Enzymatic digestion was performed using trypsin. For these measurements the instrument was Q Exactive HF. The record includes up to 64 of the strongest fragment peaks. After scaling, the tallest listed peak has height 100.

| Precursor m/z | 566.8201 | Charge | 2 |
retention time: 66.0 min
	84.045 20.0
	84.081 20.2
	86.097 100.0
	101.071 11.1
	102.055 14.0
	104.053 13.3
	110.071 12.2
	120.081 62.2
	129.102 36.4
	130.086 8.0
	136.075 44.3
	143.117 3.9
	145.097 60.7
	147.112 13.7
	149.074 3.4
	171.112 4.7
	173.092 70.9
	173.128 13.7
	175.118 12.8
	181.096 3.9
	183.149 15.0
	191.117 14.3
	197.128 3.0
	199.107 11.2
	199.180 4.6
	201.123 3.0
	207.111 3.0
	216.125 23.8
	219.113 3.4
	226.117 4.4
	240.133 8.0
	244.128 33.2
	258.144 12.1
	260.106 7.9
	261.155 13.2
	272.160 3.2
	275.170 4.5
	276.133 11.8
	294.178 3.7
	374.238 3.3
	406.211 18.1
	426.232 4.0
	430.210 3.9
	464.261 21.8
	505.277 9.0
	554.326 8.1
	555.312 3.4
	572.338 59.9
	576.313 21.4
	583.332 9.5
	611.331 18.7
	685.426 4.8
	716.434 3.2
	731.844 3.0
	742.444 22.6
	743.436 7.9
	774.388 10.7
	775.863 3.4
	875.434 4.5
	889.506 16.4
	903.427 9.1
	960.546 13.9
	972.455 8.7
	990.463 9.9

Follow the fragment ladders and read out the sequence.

In neutral form, the 2+ precursor at m/z 566.8201 has a mass of 1131.626 Da.

y series, reading in from the C-terminus, initial value water plus a proton (19.018):
y1 147.112: +128.094 = K
y2 261.155: +114.043 = N
y3 374.238: +113.083 = L/I
y5 572.338: +198.100 = a mass that would fit P + T
y6 685.426: +113.088 = L/I
y7 742.444: +57.018 = G
y8 889.506: +147.062 = F
y9 960.546: +71.040 = A
Remainder from the last y ion to MH+: 172.09 = a mass that would fit A + T

Series: b; read from: N-terminus; start: a proton (1.007):
b2 173.092: +172.085 = a mass that would fit A + T
b3 244.128: +71.036 = A

These steps get as far as {172.085}AFGL{198.100}LNK, leaving the gaps open. Leu and Ile weigh the same, so both are written L.

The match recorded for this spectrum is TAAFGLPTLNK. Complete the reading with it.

172.085 Da is TA, whose residues add up to 172.085.
198.100 Da is PT, whose residues add up to 198.100.
The whole peptide comes to 1131.629 Da, against 1131.626 measured.

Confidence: 99%
Peak identities: y1 +K at 147.112 | y2 +N at 261.155 | y3 +L at 374.238 | y5 +PT at 572.338 | y6 +L at 685.426 | y7 +G at 742.444 | y8 +F at 889.506 | y9 +A at 960.546 | b2 +TA at 173.092 | b3 +A at 244.128 | y1-18 at 129.102 | y1-17 at 130.086 | y5-18 at 554.326 | y5-17 at 555.312 | b3-18 at 226.117 | b5-18 at 430.210 | a2 at 145.097 | internal-GL-28 at 143.117 | internal-GL at 171.112 | internal-PT-18 at 181.096 | internal-AF-28 at 191.117 | internal-PT at 199.107 | internal-AF at 219.113 | internal-AFG at 276.133 | internal-PTLN at 426.232 | imm. K-17 at 84.081 | imm. L/I at 86.097 | imm. F at 120.081